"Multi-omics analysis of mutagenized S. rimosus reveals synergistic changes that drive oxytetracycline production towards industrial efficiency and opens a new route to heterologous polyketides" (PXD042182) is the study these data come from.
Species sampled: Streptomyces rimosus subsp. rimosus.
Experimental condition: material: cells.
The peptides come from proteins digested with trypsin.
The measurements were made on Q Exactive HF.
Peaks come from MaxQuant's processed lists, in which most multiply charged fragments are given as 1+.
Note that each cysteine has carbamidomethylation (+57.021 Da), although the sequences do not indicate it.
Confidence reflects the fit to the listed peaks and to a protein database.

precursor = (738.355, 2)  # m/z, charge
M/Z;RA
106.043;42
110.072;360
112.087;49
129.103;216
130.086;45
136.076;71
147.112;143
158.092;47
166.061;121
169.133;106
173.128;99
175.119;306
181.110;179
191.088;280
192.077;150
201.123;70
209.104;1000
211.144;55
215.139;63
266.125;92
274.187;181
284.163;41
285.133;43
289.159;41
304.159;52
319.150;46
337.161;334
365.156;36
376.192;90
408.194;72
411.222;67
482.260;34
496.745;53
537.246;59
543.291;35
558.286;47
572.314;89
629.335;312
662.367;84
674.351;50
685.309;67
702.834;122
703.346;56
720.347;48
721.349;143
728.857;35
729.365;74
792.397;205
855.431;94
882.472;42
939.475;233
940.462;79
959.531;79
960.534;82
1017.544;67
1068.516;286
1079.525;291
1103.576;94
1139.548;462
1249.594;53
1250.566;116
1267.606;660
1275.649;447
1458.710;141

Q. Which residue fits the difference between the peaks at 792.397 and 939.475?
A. The spacing of 147.078 matches phenylalanine (F), whose residue mass is 147.068.

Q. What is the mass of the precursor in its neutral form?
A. Multiplying (m/z − 1.00728) by 2 gives a neutral mass of 1474.695 Da.

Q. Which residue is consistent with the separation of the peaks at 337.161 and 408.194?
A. A gap of 71.033 fits alanine (A), residue mass 71.037.

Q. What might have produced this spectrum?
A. AHQAEFYGPVSGGR - almost certain, 99%

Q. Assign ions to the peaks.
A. {"110.072": "immonium H", "112.087": "immonium R-NH3", "136.076": "immonium Y", "158.092": "y1-NH3", "175.119": "y1", "181.110": "a2", "209.104": "b2", "266.125": "int HQ", "284.163": "int PVS", "289.159": "y3", "319.150": "b3-H2O", "337.161": "b3", "376.192": "y4", "408.194": "b4", "537.246": "b5", "572.314": "y6", "629.335": "y7", "702.834": "y13++", "792.397": "y8", "939.475": "y9", "1068.516": "y10", "1139.548": "y11", "1249.594": "y12-H2O", "1250.566": "y12-NH3", "1267.606": "y12"}

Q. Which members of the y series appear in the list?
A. y1, y3, y4, y6, y7, y8, y9, y10, y11, y12 and y13.